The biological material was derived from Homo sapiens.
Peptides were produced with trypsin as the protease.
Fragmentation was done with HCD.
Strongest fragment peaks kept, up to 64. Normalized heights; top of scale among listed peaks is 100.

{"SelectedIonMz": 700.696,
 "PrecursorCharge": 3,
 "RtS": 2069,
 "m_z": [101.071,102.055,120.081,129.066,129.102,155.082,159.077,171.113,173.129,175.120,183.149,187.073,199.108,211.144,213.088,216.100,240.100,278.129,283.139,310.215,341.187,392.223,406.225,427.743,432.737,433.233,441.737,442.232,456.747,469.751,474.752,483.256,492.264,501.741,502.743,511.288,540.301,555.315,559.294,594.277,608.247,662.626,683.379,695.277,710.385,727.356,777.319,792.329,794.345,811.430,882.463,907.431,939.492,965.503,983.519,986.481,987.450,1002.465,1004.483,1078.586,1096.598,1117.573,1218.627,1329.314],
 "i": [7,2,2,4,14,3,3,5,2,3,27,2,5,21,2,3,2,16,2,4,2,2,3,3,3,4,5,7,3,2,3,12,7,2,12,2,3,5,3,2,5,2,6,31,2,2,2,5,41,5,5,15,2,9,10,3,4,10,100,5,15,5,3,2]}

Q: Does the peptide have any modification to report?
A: No modifications to list.

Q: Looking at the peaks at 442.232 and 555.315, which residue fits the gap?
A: Spacing 113.083 -> leucine or isoleucine (L/I), residue mass 113.084.

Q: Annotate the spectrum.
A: 101.071 [imm Q]; 171.113 [a2]; 175.120 [y1]; 183.149 [internal LP-CO]; 199.108 [b2]; 211.144 [internal LP]; 213.088 [internal PD]; 216.100 [internal NT]; 278.129 [y2]; 310.215 [internal PIV]; 406.225 [b7 2+]; 432.737 [b8-H2O 2+]; 433.233 [b8-NH3 2+]; 441.737 [b8 2+]; 442.232 [b4]; 483.256 [b9-H2O 2+]; 492.264 [b9 2+]; 502.743 [y9 2+]; 511.288 [internal PIVSN]; 555.315 [b5]; 559.294 [y10 2+]; 608.247 [y5]; 683.379 [b6]; 695.277 [y6]; 710.385 [internal PDKLQQ]; 777.319 [y7-NH3]; 794.345 [y7]; 811.430 [b7]; 882.463 [b8]; 907.431 [y8]; 965.503 [b9-H2O]; 983.519 [b9]; 986.481 [y9-H2O]; 987.450 [y9-NH3]; 1004.483 [y9]; 1078.586 [b10-H2O]; 1096.598 [b10]; 1117.573 [y10]; 1218.627 [y11]

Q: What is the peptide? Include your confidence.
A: TPDKLQQATLPIVSNTDCR
Certainty: 99%

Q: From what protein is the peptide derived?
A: Chymotrypsinogen B (P00767, Bos taurus), residues 151 to 169.